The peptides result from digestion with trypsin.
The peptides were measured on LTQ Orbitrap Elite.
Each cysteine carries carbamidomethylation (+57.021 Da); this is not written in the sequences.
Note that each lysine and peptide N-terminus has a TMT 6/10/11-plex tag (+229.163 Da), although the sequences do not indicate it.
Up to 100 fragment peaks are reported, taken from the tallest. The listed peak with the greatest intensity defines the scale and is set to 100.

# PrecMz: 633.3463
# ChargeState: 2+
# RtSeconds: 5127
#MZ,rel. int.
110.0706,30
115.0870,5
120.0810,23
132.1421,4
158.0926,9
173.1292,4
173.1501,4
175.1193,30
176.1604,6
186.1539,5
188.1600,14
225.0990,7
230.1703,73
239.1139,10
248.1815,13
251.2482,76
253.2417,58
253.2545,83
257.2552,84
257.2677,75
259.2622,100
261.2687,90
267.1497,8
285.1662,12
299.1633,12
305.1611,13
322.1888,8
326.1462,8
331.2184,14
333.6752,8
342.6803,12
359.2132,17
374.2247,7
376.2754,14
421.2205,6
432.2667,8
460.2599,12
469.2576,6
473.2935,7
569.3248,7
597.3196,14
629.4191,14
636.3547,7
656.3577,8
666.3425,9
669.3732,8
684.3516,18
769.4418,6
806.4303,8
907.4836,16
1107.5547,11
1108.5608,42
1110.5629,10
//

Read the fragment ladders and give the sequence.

The uncharged mass of the precursor at m/z 633.3463 (2+) is 1264.678 Da.

Starting from water plus a proton (19.018), the y series reads from the C-terminus:
y1 175.1193: +156.1015 = R
y2 322.1888: +147.0695 = F
y3 469.2576: +147.0688 = F
y5 669.3732: +200.1156 = a gap that fits L/I + S, or T + V (order open)
y6 806.4303: +137.0571 = H
y7 907.4836: +101.0533 = T
Step from the final y ion to the whole peptide (MH+): 358.20 = E with the terminal +229.16

The b-ion series, read from the N-terminus, with a start of 1.007 (one proton):
b1 359.2132: +358.2059 = E with the terminal +229.16
b2 460.2599: +101.0467 = T
b3 597.3196: +137.0597 = H
b4 684.3516: +87.0320 = S

The complement of y 469.2576 lies 113.08 from b 684.3516: L/I

The assignment is ETHSIFFR, and calculation gives its mass as 1264.677 Da. The masses do not tell L from I, so that choice is not read from the ladders.

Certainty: 0.99
Peak assignments:
immonium H: 110.07
immonium F: 120.08
y1-NH3: 158.09
y1: 175.12
intact tag: 230.17
y2-NH3: 305.16
y2: 322.19
int. THS: 326.15
a1: 331.22
b4-H2O++: 333.68
b4++: 342.68
b1: 359.21
a2: 432.27
b2: 460.26
y3: 469.26
a3: 569.32
b3: 597.32
a4: 656.36
b4-H2O: 666.34
y5: 669.37
b4: 684.35
y6: 806.43
y7: 907.48